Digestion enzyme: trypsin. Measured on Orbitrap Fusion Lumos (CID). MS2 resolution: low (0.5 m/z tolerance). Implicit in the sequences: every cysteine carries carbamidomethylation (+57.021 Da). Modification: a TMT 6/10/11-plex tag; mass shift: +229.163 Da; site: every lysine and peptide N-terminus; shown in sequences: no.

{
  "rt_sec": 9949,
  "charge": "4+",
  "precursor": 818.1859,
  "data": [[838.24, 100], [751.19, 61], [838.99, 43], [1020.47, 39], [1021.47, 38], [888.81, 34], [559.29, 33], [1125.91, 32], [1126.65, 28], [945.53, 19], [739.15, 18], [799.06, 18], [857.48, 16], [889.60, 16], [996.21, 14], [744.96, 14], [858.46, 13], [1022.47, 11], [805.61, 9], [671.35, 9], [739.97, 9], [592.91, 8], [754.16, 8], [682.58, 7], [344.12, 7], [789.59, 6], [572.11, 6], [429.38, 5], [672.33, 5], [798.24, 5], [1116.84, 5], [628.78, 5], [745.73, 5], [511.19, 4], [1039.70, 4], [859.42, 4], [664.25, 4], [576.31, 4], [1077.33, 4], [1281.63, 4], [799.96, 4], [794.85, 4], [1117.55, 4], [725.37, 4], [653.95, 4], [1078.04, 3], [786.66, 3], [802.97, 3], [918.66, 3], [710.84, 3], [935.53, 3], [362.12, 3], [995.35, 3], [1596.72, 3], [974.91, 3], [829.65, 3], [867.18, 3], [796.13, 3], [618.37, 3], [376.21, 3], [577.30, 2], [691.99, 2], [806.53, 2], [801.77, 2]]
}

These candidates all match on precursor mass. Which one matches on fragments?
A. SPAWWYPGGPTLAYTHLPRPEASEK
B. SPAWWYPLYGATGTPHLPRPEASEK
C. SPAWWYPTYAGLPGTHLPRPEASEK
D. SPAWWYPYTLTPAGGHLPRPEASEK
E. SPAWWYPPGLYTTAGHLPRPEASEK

D.

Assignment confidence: 0.99
Fragment ions: {"y14++": 838.24, "y19+++": 751.19, "b6": 1020.47, "y15++": 888.81, "y14+++ or b7++": 559.29, "y19++": 1125.91, "b5": 857.48, "y12-H2O++ or y19-H2O+++": 744.96, "b4": 671.35, "y15+++": 592.91, "y12++": 754.16, "y13++": 789.59, "y18++": 1077.33, "b7": 1117.55, "y11++": 725.37, "y1": 376.21}